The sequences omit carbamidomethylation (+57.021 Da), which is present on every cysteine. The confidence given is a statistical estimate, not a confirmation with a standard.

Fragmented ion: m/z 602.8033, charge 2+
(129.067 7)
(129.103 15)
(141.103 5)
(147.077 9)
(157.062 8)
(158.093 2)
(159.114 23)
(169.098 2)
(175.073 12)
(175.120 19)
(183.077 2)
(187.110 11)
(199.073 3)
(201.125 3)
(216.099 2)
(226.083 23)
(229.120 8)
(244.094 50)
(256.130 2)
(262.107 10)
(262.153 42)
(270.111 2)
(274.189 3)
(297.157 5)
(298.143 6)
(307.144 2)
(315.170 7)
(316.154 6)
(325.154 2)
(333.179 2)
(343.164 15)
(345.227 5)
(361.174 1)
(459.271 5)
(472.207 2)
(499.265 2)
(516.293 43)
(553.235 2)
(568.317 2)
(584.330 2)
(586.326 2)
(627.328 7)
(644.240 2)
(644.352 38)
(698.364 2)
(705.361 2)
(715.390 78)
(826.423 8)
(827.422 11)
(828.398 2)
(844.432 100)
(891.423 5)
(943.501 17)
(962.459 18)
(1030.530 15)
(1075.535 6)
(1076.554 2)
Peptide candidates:
- SSSVEAQGNAVR: 99%
Modifications: none
Matched intensity: 75%
Cleavages seen: 10 of 11
Neutral mass: 1203.592 Da
Order taken from the database: none
Peaks accounted for:
mz,ion
147.077,a2
157.062,b2-H2O
158.093,y1-NH3
159.114,internal SV-CO
169.098,internal SV-H2O
175.073,b2
175.120,y1
187.110,internal SV
201.125,internal VE-CO
229.120,internal VE
244.094,b3-H2O
262.107,b3
274.189,y2
298.143,internal SVE-H2O
316.154,internal SVE
333.179,a4
343.164,b4-H2O
345.227,y3
361.174,b4
459.271,y4
472.207,b5-H2O
499.265,y5-NH3
516.293,y5
627.328,y6-NH3
644.352,y6
698.364,y7-NH3
715.390,y7
826.423,y8-H2O
844.432,y8
943.501,y9
1030.530,y10

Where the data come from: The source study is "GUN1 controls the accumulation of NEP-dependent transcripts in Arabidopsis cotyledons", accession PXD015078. The specimen is from Arabidopsis thaliana. Conditions of this sample: strain: Col-0; genotype: wild type; material: seedlings (cotyledons); treatment: lincomycin; time: 6 days after sowing; extract: soluble protein fraction. Digestion: trypsin. Mass spectrometer: Q Exactive.